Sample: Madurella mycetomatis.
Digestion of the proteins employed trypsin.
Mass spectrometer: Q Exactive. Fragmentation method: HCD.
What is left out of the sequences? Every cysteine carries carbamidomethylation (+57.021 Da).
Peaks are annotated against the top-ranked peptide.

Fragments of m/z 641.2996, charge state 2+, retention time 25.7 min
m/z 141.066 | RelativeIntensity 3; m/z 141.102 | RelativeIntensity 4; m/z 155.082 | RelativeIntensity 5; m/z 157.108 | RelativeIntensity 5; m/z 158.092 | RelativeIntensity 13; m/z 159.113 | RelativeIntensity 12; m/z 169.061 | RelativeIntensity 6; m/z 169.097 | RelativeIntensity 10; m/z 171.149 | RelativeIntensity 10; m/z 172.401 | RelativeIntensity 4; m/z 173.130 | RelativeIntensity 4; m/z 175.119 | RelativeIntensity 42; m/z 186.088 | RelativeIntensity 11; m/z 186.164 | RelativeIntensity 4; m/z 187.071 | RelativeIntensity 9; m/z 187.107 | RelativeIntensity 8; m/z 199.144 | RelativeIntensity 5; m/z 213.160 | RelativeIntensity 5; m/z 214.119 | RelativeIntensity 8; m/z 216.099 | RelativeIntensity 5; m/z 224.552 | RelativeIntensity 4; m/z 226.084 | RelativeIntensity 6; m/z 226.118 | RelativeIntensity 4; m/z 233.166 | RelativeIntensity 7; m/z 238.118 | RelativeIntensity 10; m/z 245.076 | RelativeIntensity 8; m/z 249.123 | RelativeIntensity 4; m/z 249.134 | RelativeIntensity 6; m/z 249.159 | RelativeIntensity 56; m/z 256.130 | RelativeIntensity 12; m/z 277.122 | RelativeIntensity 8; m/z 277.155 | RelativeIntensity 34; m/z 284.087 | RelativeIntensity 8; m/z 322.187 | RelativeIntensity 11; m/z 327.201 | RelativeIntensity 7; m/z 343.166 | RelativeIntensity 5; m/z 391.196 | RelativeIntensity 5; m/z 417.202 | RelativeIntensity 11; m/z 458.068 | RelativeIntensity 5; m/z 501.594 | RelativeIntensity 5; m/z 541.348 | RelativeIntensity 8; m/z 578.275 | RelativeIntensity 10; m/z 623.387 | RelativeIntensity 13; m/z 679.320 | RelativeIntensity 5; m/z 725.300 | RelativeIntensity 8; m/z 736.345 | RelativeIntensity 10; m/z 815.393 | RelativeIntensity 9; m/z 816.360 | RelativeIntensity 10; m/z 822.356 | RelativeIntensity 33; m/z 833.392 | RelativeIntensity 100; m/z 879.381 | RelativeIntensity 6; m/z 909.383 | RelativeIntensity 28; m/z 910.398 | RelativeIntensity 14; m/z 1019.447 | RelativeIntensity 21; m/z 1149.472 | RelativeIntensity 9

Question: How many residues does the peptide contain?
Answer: Its length is 11 residues.

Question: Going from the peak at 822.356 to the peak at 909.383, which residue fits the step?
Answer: Gap: 87.027 | Match: serine (S) | Residue mass: 87.032

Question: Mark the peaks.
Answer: 175.119 is y1 +R; 322.187 is y2 +F; 725.300 is y5 +CNE; 822.356 is y6 +P; 909.383 is y7 +S; 187.107 is b2 +VS; 157.108 is y1-H2O; 158.092 is y1-NH3; 169.097 is b2-H2O; 256.130 is b3-H2O; 159.113 is a2

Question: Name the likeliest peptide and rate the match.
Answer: VSSVSPCNEFR
Match confidence: high

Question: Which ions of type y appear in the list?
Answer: y1, y2, y5, y6 and y7.

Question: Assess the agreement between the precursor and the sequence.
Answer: Calculation gives m/z 641.2982, hence an error of +2.1 ppm.

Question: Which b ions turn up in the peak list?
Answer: b2.

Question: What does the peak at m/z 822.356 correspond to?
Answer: Identity of m/z 822.356: y6 - the last 6 residues (PCNEFR), charge 1+.